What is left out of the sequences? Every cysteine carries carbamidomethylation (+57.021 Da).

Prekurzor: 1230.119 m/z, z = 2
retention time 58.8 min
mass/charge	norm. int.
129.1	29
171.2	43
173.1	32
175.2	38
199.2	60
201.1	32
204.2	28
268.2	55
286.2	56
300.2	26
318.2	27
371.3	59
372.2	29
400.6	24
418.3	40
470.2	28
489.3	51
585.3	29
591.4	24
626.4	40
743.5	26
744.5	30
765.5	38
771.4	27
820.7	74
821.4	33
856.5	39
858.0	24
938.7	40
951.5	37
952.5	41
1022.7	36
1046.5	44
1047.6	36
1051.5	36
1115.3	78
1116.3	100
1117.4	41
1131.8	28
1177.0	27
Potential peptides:
#1 VVSIADWADDTVHVSTHHATLGK	90%
Formula: C108H167N31O35
Monoisotopic mass: 2458.2241 Da
From protein: FeS assembly protein SufD (MSMEI_3044, I7FLB0)
Position in protein: 184-206
Assignments:
y_1-H2O	129.1
a_2	171.2
b_2	199.2
y_2	204.2
b_3-H2O	268.2
b_3	286.2
y_3-NH3	300.2
a_4	371.3
y_4	418.3
b_5	470.2
y_5	489.3
b_6	585.3
y_6	626.4
a_7	743.5
b_7	771.4
y_9	951.5

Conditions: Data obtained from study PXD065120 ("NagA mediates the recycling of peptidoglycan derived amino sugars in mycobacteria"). Species of origin: Mycolicibacterium smegmatis. The sample: material: whole cells; medium: Middlebrook 7H9; time: mid-exponential phase (OD600 0.8); genotype: wild type. Digested with trypsin. Instrument of acquisition: Orbitrap Fusion. Fragment tolerance: 0.5 m/z.